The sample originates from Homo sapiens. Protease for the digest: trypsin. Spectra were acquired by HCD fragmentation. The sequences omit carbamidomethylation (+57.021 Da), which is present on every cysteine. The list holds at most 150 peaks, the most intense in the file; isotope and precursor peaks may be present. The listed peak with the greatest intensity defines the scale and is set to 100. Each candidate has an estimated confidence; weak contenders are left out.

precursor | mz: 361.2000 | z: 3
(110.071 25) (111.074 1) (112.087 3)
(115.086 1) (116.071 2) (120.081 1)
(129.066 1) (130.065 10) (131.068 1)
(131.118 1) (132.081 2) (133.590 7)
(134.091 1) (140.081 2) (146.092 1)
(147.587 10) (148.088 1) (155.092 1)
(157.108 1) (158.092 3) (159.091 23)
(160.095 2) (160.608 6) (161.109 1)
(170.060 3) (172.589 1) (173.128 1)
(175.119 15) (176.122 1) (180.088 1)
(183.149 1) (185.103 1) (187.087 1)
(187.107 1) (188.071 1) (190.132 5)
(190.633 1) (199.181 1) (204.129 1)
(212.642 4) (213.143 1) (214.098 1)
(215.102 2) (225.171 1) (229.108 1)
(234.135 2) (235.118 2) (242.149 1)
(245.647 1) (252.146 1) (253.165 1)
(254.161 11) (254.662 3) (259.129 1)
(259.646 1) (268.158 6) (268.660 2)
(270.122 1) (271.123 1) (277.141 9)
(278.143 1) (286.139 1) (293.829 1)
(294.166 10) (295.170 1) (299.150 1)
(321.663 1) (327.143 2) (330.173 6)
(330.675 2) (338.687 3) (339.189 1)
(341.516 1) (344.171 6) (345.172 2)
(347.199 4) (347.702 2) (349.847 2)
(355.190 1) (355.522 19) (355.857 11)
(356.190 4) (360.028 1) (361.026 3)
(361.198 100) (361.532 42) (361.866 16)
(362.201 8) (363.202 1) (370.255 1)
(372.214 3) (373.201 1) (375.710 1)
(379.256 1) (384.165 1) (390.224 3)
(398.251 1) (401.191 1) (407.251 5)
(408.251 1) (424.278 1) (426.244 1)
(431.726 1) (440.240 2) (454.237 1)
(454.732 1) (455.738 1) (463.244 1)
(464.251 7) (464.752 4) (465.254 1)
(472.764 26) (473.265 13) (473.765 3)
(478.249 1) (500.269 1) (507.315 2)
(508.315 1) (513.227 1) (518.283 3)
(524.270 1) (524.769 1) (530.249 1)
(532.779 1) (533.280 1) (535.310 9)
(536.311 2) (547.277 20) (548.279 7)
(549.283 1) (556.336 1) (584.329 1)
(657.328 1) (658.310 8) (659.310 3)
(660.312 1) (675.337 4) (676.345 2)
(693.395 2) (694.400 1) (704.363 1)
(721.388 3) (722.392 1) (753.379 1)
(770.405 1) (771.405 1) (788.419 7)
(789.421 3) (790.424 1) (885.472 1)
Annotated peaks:
175.12  y(1)
547.28  y(3)
675.34  y(4)
788.42  y(5)
472.76  y(6)²⁺
294.17  b(2)
147.59  b(2)²⁺
407.25  b(3)
204.13  b(3)²⁺
535.31  b(4)
268.16  b(4)²⁺
721.39  b(5)
454.24  b(6)²⁺
157.11  y(1)-H2O
158.09  y(1)-NH3
344.17  y(2)-NH3
172.59  y(2)-NH3²⁺
530.25  y(3)-NH3
657.33  y(4)-H2O
658.31  y(4)-NH3
464.25  y(6)-NH3²⁺
277.14  b(2)-NH3
390.22  b(3)-NH3
518.28  b(4)-NH3
259.65  b(4)-NH3²⁺
704.36  b(5)-NH3
379.26  a(3)
507.32  a(4)
693.40  a(5)
355.19  parent-H2O³⁺
355.52  parent-NH3³⁺
361.20  parent³⁺
242.15  int(LQ)
398.25  int(RLQ)
584.33  int(RLQW)
110.07  immonium H
112.09  immonium R-NH3
159.09  immonium W
111.07  immonium H 13C
148.09  b(2)²⁺ 13C
160.10  immonium W 13C
176.12  y(1) 13C
268.66  b(4)²⁺ 13C
278.14  b(2)-NH3 13C
295.17  b(2) 13C
345.17  y(2)-NH3 13C
355.86  parent-NH3³⁺ 13C
356.19  parent-NH3³⁺ 13C2
361.53  parent³⁺ 13C
361.87  parent³⁺ 13C2
362.20  parent³⁺ 13C3
408.25  b(3) 13C
464.75  y(6)-NH3²⁺ 13C
465.25  y(6)-NH3²⁺ 13C2
473.27  y(6)²⁺ 13C
473.77  y(6)²⁺ 13C2
508.32  a(4) 13C
536.31  b(4) 13C
548.28  y(3) 13C
549.28  y(3) 13C2
659.31  y(4)-NH3 13C
660.31  y(4)-NH3 13C2
676.35  y(4) 13C
694.40  a(5) 13C
722.39  b(5) 13C
789.42  y(5) 13C
790.42  y(5) 13C2
Candidates:
#1 HRLQWWR (99%)
Chemical formula: C51H72N18O9 | Calculated monoisotopic mass: 1080.5730 Da | Bond coverage: 6 of 6 | Source protein: DNA polymerase subunit gamma-2 (POLG2, Q9UHN1) | Protein's organism: Homo sapiens | Order not fixed by the main ion series: none